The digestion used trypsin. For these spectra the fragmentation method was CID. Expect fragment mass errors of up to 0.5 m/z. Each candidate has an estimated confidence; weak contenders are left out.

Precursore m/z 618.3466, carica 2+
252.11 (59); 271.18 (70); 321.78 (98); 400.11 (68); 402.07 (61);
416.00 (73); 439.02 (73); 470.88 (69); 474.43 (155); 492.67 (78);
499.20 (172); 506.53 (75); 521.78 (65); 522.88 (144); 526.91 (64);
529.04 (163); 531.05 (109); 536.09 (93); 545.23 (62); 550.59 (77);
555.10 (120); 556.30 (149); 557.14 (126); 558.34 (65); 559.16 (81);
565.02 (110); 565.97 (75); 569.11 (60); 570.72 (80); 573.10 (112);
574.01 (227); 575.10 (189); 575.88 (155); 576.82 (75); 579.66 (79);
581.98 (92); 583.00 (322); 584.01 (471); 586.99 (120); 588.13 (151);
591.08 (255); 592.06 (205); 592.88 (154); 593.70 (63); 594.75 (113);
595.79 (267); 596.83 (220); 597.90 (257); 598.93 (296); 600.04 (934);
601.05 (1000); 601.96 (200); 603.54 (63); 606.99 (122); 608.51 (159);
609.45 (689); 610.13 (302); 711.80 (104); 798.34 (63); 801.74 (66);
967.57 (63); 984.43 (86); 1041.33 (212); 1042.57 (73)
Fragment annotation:
400.11 y4+
499.20 y5+
798.34 y8+
984.43 y10+
492.67 y10++
1041.33 y11+
609.45 prec-H2O++
Best candidate: [Carbamidomethyl]-HGSVSIVVGAPR - uncertain, 60%; alternatively H[Carbamidomethyl]GSVSIVVGAPR - outside chance, 30%
Too few site-determining ions to place the modification firmly.